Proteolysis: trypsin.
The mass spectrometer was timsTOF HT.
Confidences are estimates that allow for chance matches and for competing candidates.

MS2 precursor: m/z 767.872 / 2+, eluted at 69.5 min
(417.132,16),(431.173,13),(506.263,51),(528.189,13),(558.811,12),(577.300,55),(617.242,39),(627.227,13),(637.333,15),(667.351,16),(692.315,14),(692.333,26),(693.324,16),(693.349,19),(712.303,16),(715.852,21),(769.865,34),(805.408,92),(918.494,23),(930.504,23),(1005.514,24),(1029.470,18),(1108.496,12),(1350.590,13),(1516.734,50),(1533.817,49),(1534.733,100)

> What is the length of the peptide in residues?
The peptide has 14 residues.

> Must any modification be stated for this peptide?
No reportable modification.

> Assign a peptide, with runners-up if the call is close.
{"LADDDSLLDAPDFK": "99%"}

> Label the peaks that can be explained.
| m/z | ion |
|---|---|
| 506.263 | y(4) |
| 577.300 | y(5) |
| 692.333 | y(6) |
| 805.408 | y(7) |
| 918.494 | y(8) |
| 1005.514 | y(9) |
| 1350.590 | y(12) |
| 617.242 | b(6) |
| 1029.470 | b(10) |
| 712.303 | b(7)-18 |
| 1108.496 | b(11)-18 |
| 1534.733 | p |

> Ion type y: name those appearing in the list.
y4, y5, y6, y7, y8, y9 and y12.

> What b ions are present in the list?
b6 and b10.

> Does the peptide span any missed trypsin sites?
None present.